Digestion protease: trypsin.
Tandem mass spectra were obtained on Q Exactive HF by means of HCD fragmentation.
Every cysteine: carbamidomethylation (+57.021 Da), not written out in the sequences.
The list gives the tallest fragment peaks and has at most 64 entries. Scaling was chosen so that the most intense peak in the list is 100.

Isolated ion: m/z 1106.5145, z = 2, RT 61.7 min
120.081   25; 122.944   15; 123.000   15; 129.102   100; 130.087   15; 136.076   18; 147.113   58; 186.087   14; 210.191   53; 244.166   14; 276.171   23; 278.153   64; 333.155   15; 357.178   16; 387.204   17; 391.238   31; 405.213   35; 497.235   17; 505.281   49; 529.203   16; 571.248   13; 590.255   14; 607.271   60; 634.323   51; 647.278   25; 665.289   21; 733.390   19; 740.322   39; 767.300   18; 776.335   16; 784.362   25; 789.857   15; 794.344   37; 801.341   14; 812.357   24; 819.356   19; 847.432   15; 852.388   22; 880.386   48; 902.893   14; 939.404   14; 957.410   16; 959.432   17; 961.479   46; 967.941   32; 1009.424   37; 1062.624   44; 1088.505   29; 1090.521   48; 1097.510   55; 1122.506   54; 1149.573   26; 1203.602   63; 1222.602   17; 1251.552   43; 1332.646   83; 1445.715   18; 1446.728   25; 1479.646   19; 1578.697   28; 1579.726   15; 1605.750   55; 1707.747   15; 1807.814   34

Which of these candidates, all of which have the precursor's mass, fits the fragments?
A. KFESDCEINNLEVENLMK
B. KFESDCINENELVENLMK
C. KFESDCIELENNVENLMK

(C)
A count of matched b and y ions gives 21 for A, 21 for B and 28 for C.

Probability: 0.99
Explained peaks: imm. F at 120.081, y1-H2O at 129.102, y1-NH3 at 130.087, y1 at 147.113, b2 at 276.171, y2 at 278.153, int(LEN) at 357.178, b3-H2O at 387.204, y3 at 391.238, b3 at 405.213, y4 at 505.281, b5 at 607.271, y5 at 634.323, y6 at 733.390, b12^2 at 740.322, b6 at 767.300, b13^2 at 789.857, y7 at 847.432, y14-NH3^2 at 852.388, b7 at 880.386, b15-NH3^2 at 902.893, b16-NH3^2 at 959.432, y8 at 961.479, b16^2 at 967.941, b8 at 1009.424, y9 at 1090.521, precursor-H2O^2 at 1097.510, b9 at 1122.506, y10 at 1203.602, b10 at 1251.552, y11 at 1332.646, y12 at 1445.715, y12 isotope at 1446.728, b12 at 1479.646, b13 at 1578.697, y13 at 1605.750, b14 at 1707.747, y15 at 1807.814